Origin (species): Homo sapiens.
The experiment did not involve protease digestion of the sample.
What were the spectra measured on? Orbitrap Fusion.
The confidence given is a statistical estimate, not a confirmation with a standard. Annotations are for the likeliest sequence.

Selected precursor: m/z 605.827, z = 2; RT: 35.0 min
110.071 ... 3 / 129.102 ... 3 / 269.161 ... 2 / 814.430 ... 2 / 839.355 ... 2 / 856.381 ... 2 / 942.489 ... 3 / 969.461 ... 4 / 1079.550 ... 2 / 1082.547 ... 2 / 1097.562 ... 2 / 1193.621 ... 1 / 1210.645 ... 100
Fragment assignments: 110.071: imm. H | 269.161: y2 | 814.430: b7 | 839.355: y7-NH3 | 856.381: y7 | 942.489: b8 | 969.461: y8 | 1079.550: b9 | 1082.547: y9 | 1210.645: precursor
Top candidate: KLIQESDQHL - almost certain
Modified residues: none | Formula: C52H87N15O18 | Calculated monoisotopic mass: 1209.6354 Da | Bond coverage: 6 of 9